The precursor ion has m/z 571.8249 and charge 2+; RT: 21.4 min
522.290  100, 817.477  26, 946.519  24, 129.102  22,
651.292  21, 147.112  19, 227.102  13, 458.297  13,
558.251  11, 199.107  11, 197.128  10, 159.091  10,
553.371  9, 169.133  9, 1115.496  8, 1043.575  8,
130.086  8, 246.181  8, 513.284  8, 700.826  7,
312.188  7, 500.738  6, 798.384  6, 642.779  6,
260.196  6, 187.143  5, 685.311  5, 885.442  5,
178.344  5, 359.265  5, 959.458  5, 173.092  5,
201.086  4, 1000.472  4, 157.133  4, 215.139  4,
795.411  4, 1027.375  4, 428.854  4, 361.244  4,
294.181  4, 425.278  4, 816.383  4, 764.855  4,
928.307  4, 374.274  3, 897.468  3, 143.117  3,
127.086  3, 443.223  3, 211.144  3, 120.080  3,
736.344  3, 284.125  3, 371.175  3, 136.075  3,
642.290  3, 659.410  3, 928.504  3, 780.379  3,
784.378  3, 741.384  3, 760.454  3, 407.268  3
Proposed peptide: VPEGTNSVLVK
Estimated confidence: confident
Lower-ranked matches: nothing close
Mods: none; Mass error: +0.8 ppm; Matched intensity: 57%; Bonds covered: 9 of 10
Fragment matches:
522.290  100 y10++, 817.477  26 y8, 946.519  24 y9, 129.102  22 y1-H2O,
651.292  21 ?, 147.112  19 y1, 227.102  13 PE internal, 458.297  13 ?,
558.251  11 ?, 199.107  11 PE-CO internal, 197.128  10 b2, 159.091  10 ?,
553.371  9 ?, 169.133  9 a2, 1115.496  8 ?, 1043.575  8 y10,
130.086  8 y1-NH3, 246.181  8 y2, 513.284  8 y10-H2O++, 700.826  7 ?,
312.188  7 ?, 500.738  6 ?, 798.384  6 ?, 642.779  6 ?,
260.196  6 ?, 187.143  5 ?, 685.311  5 b7, 885.442  5 ?,
178.344  5 ?, 359.265  5 y3, 959.458  5 ?, 173.092  5 ?,
201.086  4 ?, 1000.472  4 ?, 157.133  4 ?, 215.139  4 ?,
795.411  4 ?, 1027.375  4 ?, 428.854  4 ?, 361.244  4 ?,
294.181  4 ?, 425.278  4 ?, 816.383  4 ?, 764.855  4 ?,
928.307  4 ?, 374.274  3 ?, 897.468  3 b9, 143.117  3 ?,
127.086  3 ?, 443.223  3 ?, 211.144  3 ?, 120.080  3 ?,
736.344  3 ?, 284.125  3 PEG internal, 371.175  3 ?, 136.075  3 ?,
642.290  3 ?, 659.410  3 y6, 928.504  3 y9-H2O, 780.379  3 ?,
784.378  3 b8, 741.384  3 ?, 760.454  3 y7, 407.268  3 ?
Probable co-eluting peptide: LTAEGGETGAVWDDGSHDDVKK (4+), giving b2 215.139, y3 374.274, y6 741.384, y8 885.442, y9 1000.472, y10 1115.496

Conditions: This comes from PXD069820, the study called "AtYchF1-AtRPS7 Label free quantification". The sample originates from Arabidopsis thaliana. Sample details: material: whole seedlings; time: 11 days old. The protease used was trypsin. Setup: Orbitrap Fusion Lumos, HCD.